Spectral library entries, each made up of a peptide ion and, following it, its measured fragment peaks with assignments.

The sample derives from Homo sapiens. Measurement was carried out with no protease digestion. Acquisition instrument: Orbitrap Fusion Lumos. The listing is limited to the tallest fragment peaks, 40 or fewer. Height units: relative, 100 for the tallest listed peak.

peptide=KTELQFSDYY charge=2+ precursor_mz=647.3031
- 120.081 / 9 (imm F)
- 129.103 / 20
- 136.076 / 91 (imm Y)
- 165.055 / 18
- 178.152 / 9
- 182.082 / 51 (y1)
- 187.145 / 6
- 251.103 / 10
- 298.053 / 7
- 345.146 / 21 (y2)
- 350.136 / 8 (FSD internal)
- 373.184 / 6
- 416.263 / 14
- 472.278 / 8 (b4)
- 483.102 / 5
- 488.255 / 5
- 501.112 / 6
- 501.243 / 19
- 519.117 / 5
- 583.312 / 6 (b5-NH3)
- 600.337 / 17 (b5)
- 620.317 / 96
- 747.406 / 12 (b6)
- 807.439 / 11
- 834.438 / 7 (b7)
- 879.431 / 11
- 922.466 / 15
- 931.455 / 8 (b8-H2O)
- 949.465 / 100 (b8)
- 1053.506 / 40
- 1080.578 / 10
- 1084.534 / 13 (a9)
- 1092.679 / 5
- 1095.516 / 8
- 1112.528 / 33 (b9)
- 1166.589 / 21
- 1181.602 / 10
- 1277.659 / 7
- 1294.687 / 88
- 1592.899 / 4
Posterior probability: 0.99

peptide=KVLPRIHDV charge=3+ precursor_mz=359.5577
- 104.071 / 8
- 104.107 / 6
- 110.072 / 23 (imm H)
- 118.087 / 6 (y1)
- 122.081 / 16
- 129.102 / 40
- 136.076 / 35
- 178.152 / 34
- 183.150 / 10
- 184.074 / 10
- 185.165 / 24
- 187.108 / 6
- 211.145 / 10 (b2-NH3)
- 213.160 / 7
- 216.124 / 24
- 233.114 / 8 (y2)
- 237.153 / 6
- 251.151 / 9
- 315.672 / 6
- 346.225 / 6
- 400.270 / 6
- 425.252 / 13 (y7++)
- 453.210 / 7
- 504.305 / 7 (PRIH internal)
- 567.299 / 11
- 589.396 / 6
- 619.333 / 37 (PRIHD internal)
- 637.344 / 13
- 688.464 / 7
- 696.396 / 10
- 719.496 / 6
- 732.417 / 9
- 736.414 / 100 (y6)
- 750.430 / 8
- 799.530 / 18
- 811.428 / 12
- 831.487 / 13 (y7-H2O)
- 849.497 / 23 (y7)
- 907.418 / 11
- 942.552 / 7 (b8-NH3)
Posterior probability: 0.99

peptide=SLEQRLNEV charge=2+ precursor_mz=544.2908
- 118.087 / 5 (y1)
- 129.103 / 13
- 130.087 / 5
- 136.076 / 12
- 165.055 / 5
- 173.129 / 66 (a2)
- 175.108 / 9
- 178.152 / 10
- 182.082 / 14
- 201.124 / 22 (b2)
- 203.103 / 9
- 229.119 / 9 (y2-H2O)
- 298.054 / 5
- 366.178 / 7
- 437.117 / 6
- 521.263 / 9
- 539.332 / 24
- 568.275 / 6
- 614.328 / 8 (b5)
- 626.364 / 7
- 630.359 / 9 (y5)
- 641.339 / 7
- 727.412 / 9 (b6)
- 741.387 / 7 (y6-NH3)
- 757.391 / 6
- 758.419 / 29 (y6)
- 761.433 / 5
- 767.443 / 10
- 770.382 / 12
- 789.428 / 5
- 794.371 / 8
- 806.406 / 9
- 841.455 / 29 (b7)
- 869.451 / 10 (y7-H2O)
- 870.435 / 17 (y7-NH3)
- 886.433 / 26
- 887.461 / 100 (y7)
- 907.454 / 13
- 970.497 / 27 (b8)
- 987.481 / 10
Posterior probability: 0.99